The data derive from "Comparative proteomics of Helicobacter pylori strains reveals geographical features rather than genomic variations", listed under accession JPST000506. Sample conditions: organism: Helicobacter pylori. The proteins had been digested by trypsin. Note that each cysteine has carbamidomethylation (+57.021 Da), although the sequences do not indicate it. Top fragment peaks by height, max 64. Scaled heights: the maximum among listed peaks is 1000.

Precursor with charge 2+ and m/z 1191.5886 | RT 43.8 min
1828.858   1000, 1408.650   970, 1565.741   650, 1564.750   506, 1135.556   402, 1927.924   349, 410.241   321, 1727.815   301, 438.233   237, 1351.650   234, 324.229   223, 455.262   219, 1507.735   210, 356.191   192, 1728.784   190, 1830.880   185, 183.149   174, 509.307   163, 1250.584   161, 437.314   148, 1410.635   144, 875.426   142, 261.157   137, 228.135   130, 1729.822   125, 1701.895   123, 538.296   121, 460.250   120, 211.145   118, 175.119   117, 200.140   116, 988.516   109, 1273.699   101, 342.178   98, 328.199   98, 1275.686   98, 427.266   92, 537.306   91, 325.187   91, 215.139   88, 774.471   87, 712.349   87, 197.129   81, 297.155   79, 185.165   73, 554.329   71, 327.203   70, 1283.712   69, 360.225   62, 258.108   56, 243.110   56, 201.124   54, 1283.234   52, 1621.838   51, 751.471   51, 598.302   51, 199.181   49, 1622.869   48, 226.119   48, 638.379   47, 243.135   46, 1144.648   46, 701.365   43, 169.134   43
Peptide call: VGANLVTYGVGTDFLYNFFER, probability 0.99
Modifications: none; Monoisotopic mass: 2381.1692 Da; Error: -2.7 ppm; Cleavages seen: 14 of 20; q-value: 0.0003; Observed mass: 2381.163 Da; Stretches of unproven order: V1-A3, F14-Y16, F18-E20
Labelled peaks: y1 (175.119), a3 (200.140), VT internal (201.124), b3 (228.135), GAN internal (243.110), NLV internal (327.203), b4 (342.178), GANL internal (356.191), a5 (427.266), b5-NH3 (438.233), b5 (455.262), b6-NH3 (537.306), b6 (554.329), y4 (598.302), y5 (712.349), y8 (1135.556), y9 (1250.584), y10 (1351.650), y11 (1408.650), y12 (1507.735), y13 (1564.750), y13 M+1 (1565.741), y14 (1727.815), y15 (1828.858), y16 (1927.924)